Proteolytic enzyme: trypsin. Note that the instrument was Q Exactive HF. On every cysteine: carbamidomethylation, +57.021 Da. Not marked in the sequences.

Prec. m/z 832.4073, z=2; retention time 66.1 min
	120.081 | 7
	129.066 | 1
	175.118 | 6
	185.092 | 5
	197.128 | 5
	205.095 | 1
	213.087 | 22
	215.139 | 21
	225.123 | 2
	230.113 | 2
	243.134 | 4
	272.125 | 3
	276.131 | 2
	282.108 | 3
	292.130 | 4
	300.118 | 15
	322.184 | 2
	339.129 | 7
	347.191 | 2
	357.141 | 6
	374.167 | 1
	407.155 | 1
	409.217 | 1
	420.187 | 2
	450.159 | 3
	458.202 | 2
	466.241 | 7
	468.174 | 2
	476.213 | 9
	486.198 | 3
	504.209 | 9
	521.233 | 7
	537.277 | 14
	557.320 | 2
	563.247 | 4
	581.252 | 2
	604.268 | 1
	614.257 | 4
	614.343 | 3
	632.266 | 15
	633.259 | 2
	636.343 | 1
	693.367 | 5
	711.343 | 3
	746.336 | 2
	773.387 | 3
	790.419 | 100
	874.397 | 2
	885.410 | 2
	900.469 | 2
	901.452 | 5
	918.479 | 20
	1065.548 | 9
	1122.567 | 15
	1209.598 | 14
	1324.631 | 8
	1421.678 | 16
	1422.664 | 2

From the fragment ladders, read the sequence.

The neutral mass of the precursor (m/z 832.4073, 2+) is 1662.800 Da.

y-ion ladder, read starting at the C-terminus, from H2O plus a proton (19.018):
y1 175.118: +156.100 = R
y2 322.184: +147.066 = F
y3 409.217: +87.033 = S
y4 466.241: +57.024 = G
y5 537.277: +71.036 = A
y6 636.343: +99.066 = V
y7 693.367: +57.024 = G
y8 790.419: +97.052 = P
y9 918.479: +128.060 = Q
y10 1065.548: +147.069 = F
y11 1122.567: +57.019 = G
y12 1209.598: +87.031 = S
y13 1324.631: +115.033 = D
y14 1421.678: +97.047 = P
Final y -> MH+: 242.13 = a mass that would fit E + L/I, or K + N

b series, read from the N-terminus, beginning at a proton (1.007):
b2 243.134: +242.127 = a mass that would fit E + L/I, or K + N
b ion 746.336: +503.202 = a stretch of undetermined residues
b ion 874.397: +128.061 = Q

Combined: <242.127>PDSGFQPGVAGSFR. These steps give only the mass of each gap.

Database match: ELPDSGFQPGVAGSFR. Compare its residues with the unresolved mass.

242.127 = EL (calculated 242.127)
Whole peptide: calculated 1662.800 Da, measured 1662.800.

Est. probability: 99%
Assignments: {"175.12": "y1", "322.18": "y2", "409.22": "y3", "466.24": "y4", "537.28": "y5", "636.34": "y6", "693.37": "y7", "790.42": "y8", "918.48": "y9", "1065.55": "y10", "1122.57": "y11", "1209.60": "y12", "1324.63": "y13", "1421.68": "y14", "711.34": "y14 2+", "243.13": "b2", "746.34": "b7", "874.40": "b8", "773.39": "y8-NH3", "900.47": "y9-H2O", "901.45": "y9-NH3", "225.12": "b2-H2O", "581.25": "b6-H2O", "215.14": "a2", "129.07": "internal AG", "185.09": "internal PD-CO", "205.10": "internal GF", "213.09": "internal PD", "276.13": "internal FQ", "282.11": "internal PDS-H2O", "292.13": "internal SGF", "300.12": "internal PDS", "357.14": "internal PDSG", "407.16": "internal DSGF", "420.19": "internal SGFQ", "504.21": "internal PDSGF", "632.27": "internal PDSGFQ", "120.08": "Imm-F"}